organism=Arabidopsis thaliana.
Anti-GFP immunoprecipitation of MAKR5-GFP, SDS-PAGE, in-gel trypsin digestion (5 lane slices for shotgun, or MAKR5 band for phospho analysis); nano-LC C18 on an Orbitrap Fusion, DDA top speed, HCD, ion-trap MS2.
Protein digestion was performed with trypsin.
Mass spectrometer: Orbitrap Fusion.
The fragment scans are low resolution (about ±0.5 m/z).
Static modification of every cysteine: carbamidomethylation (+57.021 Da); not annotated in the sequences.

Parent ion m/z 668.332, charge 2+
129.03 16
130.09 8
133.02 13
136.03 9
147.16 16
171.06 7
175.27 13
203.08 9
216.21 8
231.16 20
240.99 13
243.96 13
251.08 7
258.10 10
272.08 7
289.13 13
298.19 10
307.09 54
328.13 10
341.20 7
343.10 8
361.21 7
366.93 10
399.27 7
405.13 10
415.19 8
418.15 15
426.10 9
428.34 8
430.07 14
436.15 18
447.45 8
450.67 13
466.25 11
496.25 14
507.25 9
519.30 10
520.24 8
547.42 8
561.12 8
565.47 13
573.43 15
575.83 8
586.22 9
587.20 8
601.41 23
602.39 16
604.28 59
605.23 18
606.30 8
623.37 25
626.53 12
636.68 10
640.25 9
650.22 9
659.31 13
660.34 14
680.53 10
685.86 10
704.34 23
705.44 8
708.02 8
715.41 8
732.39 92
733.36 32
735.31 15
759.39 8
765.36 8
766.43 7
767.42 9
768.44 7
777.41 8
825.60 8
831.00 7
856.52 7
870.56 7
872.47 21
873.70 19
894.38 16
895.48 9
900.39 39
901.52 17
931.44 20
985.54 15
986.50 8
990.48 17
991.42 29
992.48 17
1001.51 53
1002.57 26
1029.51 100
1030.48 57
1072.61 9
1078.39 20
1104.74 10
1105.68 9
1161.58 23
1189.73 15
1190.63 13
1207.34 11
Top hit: TRFPVMPAECK [almost certain, 99%]
Mods: only the fixed ones
Chemical formula: C58H94N16O16S2
Calculated monoisotopic mass: 1334.6475 Da
Share of listed intensity explained: 45%
Neutral mass: 1334.649 Da
Assignments: 1029.51 = b9+, 732.39 = b6+, 604.28 = y5+, 1030.48 = b9+ M+1, 307.09 = y2+, 1001.51 = a9+, 900.39 = b8+, 733.36 = b6+ M+1, 601.41 = b5+, 931.44 = y8+, 1078.39 = y9+, 436.15 = y3+, 605.23 = y5+ M+1, 901.52 = b8+ M+1, 147.16 = y1+, 735.31 = y6+, 418.15 = y3-H2O+ or y7++, 659.31 = precursor-H2O++, 289.13 = y2-H2O+, 466.25 = y8++, 405.13 = b3+, 258.10 = b2+, 507.25 = y4+, 415.19 = b7++